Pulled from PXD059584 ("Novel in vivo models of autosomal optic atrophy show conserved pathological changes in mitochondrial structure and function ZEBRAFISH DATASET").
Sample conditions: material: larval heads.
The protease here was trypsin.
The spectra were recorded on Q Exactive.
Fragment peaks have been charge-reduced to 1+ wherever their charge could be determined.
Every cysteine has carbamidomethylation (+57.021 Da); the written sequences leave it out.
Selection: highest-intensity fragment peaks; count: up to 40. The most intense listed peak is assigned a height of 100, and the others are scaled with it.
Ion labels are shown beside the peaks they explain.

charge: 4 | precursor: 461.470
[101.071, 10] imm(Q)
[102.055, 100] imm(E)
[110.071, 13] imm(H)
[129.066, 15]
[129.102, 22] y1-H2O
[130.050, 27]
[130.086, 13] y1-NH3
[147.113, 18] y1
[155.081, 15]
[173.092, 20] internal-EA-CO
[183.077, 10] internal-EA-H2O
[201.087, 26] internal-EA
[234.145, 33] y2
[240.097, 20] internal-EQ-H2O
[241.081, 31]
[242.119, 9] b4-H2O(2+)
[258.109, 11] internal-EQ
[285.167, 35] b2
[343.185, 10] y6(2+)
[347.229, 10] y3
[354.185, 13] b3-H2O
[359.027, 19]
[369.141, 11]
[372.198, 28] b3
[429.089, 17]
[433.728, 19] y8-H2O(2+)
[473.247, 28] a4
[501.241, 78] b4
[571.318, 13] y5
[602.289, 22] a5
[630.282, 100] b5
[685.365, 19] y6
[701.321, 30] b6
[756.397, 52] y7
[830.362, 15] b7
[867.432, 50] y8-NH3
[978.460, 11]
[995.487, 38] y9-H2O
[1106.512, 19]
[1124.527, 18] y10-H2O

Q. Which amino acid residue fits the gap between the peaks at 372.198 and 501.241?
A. The residue mass of glutamate (E) is 129.043, which matches the gap of 129.043.

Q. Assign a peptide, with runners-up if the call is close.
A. RQSEEAEEQANSHLSK
Confidence: 99%

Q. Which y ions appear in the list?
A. y1, y2, y3, y5, y6 and y7.

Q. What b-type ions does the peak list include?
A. b2, b3, b4, b5, b6 and b7.

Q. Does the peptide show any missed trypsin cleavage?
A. 1, located after R1.